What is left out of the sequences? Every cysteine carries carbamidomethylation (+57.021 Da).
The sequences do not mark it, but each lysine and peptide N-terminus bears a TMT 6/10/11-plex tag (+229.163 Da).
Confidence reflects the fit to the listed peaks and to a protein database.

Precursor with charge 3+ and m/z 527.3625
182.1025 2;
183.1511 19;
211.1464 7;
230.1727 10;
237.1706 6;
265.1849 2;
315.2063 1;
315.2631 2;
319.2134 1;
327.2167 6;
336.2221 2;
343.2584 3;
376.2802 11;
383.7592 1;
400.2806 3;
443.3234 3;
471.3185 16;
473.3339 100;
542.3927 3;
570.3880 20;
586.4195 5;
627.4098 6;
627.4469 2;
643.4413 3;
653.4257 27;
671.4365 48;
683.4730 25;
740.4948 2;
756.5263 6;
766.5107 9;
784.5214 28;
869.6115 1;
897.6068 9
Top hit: IGAVTLLPLPK [99%]
Mods: only the fixed ones
Molecular formula: C70[13C]8H136N14[15N]2O17
Monoisotopic mass: 1579.0478 Da
Mass error: +11.3 ppm
Explained intensity: 93%
Backbone bonds with an ion: 10 of 10
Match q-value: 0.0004
From protein: Glycosyl transferase group 1 (Dhaf_4496, B8FWJ9)
Order not fixed by the main ion series: none
Peak assignments:
internal-LP-28	183.1511
internal-LP	211.1464
tag ion	230.1727
y2^2	237.1706
a1	315.2631
b1	343.2584
y1	376.2802
b2	400.2806
a3	443.3234
b3	471.3185
y2	473.3339
a4	542.3927
b4	570.3880
y3	586.4195
a5	643.4413
b5-18	653.4257
b5	671.4365
y4	683.4730
a6	756.5263
b6-18	766.5107
b6	784.5214
a7	869.6115
b7	897.6068

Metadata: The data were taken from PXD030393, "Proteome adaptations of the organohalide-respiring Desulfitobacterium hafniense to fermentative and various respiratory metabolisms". In terms of species, the sample is from Desulfitobacterium hafniense DCB-2. Experimental condition: strain: DCB-2; material: cells; extract: OFF-Gel peptide fraction; fraction: 12. Digestion enzyme: trypsin. Instrument: Orbitrap Fusion Lumos (fragmentation by HCD).